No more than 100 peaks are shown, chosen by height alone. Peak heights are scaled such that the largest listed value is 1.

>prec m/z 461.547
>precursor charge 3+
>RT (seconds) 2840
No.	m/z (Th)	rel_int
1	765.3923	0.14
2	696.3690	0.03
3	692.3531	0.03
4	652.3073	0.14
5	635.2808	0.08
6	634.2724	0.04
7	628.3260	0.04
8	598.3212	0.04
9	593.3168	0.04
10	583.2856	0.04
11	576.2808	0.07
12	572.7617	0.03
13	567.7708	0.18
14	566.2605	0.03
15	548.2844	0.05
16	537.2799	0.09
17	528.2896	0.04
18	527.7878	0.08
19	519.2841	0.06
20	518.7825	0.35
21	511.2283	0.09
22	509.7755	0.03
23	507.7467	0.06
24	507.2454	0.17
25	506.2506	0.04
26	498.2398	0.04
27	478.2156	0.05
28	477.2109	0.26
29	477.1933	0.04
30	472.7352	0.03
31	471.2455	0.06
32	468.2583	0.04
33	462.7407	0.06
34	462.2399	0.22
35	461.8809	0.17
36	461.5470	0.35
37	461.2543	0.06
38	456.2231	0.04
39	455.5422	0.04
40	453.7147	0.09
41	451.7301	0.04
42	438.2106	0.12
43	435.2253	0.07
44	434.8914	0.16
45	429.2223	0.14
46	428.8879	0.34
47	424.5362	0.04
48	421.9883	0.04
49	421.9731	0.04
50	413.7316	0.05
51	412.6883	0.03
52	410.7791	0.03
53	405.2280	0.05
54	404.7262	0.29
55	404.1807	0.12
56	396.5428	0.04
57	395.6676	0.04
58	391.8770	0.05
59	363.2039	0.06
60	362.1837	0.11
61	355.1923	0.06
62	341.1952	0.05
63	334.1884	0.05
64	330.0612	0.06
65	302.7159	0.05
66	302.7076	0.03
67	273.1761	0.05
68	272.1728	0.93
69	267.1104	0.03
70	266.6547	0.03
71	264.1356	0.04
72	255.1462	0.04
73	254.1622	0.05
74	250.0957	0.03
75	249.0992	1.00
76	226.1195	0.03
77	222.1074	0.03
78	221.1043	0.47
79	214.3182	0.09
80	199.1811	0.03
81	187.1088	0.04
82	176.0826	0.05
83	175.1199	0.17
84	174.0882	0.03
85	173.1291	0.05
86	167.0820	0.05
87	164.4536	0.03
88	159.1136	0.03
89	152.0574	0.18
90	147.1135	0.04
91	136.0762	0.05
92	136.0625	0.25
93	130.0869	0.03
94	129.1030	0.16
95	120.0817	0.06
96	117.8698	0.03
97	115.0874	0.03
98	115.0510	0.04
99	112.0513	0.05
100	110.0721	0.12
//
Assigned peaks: 175.1199 is y1+ +R | 272.1728 is y2+ +P | 404.1807 is y6++ | 453.7147 is y7++ +V | 511.2283 is y8++ +D | 567.7708 is y9++ +L | 424.5362 is y10+++ +H | 249.0992 is b2+ +(pyro)-QH | 362.1837 is b3+ +L | 477.2109 is b4+ +D | 576.2808 is b5+ +V | 472.7352 is b8++ +PRD | 254.1622 is y2-H2O+ | 255.1462 is y2-NH3+ | 341.1952 is y3-H3PO4+ | 456.2231 is y4-H3PO4+ | 355.1923 is y6-H3PO4++ | 395.6676 is y6-NH3++ | 404.7262 is y7-H3PO4++ | 518.7825 is y9-H3PO4++ | 507.2454 is b9-H3PO4++ | 221.1043 is a2+ | 334.1884 is a3+ | 548.2844 is a5+ | 428.8879 is precursor-H3PO4+++ | 455.5422 is precursor-H2O+++ | 461.5470 is precursor+++ | 468.2583 is internal DVPR | 110.0721 is imm. H | 222.1074 is a2+ iso1 | 273.1761 is y2+ iso1 | 405.2280 is y7-H3PO4++ iso1 | 429.2223 is precursor-H3PO4+++ iso1 | 461.8809 is precursor+++ iso1 | 478.2156 is b4+ iso1 | 507.7467 is b9-H3PO4++ iso1 | 519.2841 is y9-H3PO4++ iso1
Suggested sequence: (pyro)-QHLDVPRDS(ph)PR (prob. 99%)
Calculated monoisotopic mass: 1381.6140 Da | Intensity explained: 62% | Bonds covered: 8 of 10 | Neutral mass: 1381.619 Da

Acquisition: This one is from Homo sapiens. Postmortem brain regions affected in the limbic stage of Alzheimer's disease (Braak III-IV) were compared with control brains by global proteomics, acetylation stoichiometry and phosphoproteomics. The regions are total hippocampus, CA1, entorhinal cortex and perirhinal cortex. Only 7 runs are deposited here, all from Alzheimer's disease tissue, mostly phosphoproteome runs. The sample: material: brain tissue, perirhinal cortex; clinical group: Alzheimer's disease (Braak stage III-IV); extract: Fe(III)-IMAC phosphopeptide enrichment. Protein digestion was performed with trypsin. Setup: Q Exactive HF, HCD.